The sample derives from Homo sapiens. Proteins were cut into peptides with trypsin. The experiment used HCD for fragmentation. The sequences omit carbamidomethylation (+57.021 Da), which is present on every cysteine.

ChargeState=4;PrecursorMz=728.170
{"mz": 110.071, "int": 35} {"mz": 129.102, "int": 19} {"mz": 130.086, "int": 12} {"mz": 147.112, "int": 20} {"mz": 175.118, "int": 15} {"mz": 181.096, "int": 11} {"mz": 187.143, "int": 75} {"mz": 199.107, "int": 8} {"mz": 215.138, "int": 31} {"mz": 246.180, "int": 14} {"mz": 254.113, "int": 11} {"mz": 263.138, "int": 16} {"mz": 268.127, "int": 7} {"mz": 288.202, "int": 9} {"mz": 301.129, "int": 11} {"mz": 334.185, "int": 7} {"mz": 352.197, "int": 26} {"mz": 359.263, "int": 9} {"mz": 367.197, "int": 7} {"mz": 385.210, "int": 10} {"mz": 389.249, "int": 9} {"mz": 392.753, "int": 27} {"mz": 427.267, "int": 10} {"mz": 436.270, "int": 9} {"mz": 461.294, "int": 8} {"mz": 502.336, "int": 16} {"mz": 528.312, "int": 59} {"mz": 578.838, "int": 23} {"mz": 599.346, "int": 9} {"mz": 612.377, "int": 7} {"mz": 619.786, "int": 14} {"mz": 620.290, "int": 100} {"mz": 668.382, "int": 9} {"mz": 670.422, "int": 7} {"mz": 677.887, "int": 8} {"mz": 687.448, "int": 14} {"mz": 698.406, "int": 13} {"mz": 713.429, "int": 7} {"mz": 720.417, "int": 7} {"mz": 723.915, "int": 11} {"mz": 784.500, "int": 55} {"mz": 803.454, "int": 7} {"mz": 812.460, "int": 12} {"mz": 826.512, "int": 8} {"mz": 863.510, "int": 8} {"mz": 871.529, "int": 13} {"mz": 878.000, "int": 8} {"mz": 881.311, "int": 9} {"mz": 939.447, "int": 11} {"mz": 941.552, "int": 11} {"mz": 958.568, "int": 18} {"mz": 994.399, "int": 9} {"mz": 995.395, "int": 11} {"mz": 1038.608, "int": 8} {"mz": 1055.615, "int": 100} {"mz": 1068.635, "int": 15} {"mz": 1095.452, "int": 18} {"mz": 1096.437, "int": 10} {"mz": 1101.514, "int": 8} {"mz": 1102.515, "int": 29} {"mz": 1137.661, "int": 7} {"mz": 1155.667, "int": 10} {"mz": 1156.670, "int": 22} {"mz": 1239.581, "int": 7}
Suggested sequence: TLLDRVKLESPTVSTLTPSSPGKLLTR
Est. probability: 99%
Chemical formula: C128H225N35O41
Explained intensity: 55%
Backbone bonds with an ion: 14 of 26
Source protein: Pyrroline-5-carboxylate reductase 2 (PYCR2, Q96C36)
Observed mass: 2908.651 Da
Annotation: 1055.615: y10 | 187.143: a2 | 528.312: y10++ | 784.500: y7 | 215.138: b2 | 392.753: y7++ | 578.838: y11++ | 1156.670: y11 | 958.568: y9 | 502.336: y4 | 175.118: y1 | 1068.635: b9 | 687.448: y6 | 871.529: y8 | 181.096: int(PT-H2O) | 723.915: prec-NH3++++ | 427.267: y8-H2O++ | 1155.667: b10 | 389.249: y3 | 599.346: b5 | 436.270: y8++ | 668.382: b12-H2O++ | 878.000: y17++ | 826.512: b7 | 199.107: int(PT) | 461.294: b8-H2O++ | 670.422: y6-NH3 | 803.454: b23+++ | 720.417: y14-H2O++ | 1137.661: b10-H2O